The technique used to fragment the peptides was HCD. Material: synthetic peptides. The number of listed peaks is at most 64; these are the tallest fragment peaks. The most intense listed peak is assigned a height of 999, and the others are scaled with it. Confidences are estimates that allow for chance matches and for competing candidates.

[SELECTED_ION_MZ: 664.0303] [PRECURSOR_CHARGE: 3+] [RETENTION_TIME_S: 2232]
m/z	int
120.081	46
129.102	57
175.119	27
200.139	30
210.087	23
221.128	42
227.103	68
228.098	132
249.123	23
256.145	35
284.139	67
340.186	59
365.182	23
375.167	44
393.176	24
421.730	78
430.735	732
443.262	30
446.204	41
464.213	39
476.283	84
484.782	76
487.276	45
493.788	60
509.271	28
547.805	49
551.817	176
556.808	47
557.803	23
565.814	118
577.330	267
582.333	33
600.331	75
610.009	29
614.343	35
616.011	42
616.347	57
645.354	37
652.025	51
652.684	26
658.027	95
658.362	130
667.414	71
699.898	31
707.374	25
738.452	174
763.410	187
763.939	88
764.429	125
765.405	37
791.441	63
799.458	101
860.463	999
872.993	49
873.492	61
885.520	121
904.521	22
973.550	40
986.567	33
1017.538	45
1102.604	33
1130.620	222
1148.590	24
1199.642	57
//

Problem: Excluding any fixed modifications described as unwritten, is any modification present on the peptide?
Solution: No.

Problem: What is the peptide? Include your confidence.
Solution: {"GSTFAKAKPEIPWTSLTR": "99%"}

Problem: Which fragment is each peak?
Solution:
175.119: y1
476.283: y4
577.330: y5
763.410: y6
860.463: y7
430.735: y7^2+
973.550: y8
487.276: y8^2+
1199.642: y10
600.331: y10^2+
699.898: y12^2+
763.939: y13^2+
799.458: y14^2+
872.993: y15^2+
582.333: y15^3+
616.011: y16^3+
393.176: b4
464.213: b5
791.441: b8
1017.538: b10
509.271: b10^2+
1130.620: b11
565.814: b11^2+
614.343: b12^2+
707.374: b13^2+
421.730: y7-H2O^2+
228.098: b3-H2O
375.167: b4-H2O
446.204: b5-H2O
556.808: b11-H2O^2+
365.182: a4
658.027: prec-H2O^3+
658.362: prec-NH3^3+
200.139: int AK
221.128: int TF-CO
227.103: int PE
249.123: int TF
256.145: int PW-CO
284.139: int PW
340.186: int PEI
120.081: Imm-F
616.347: y16^3+ iso1
873.492: y15^2+ iso1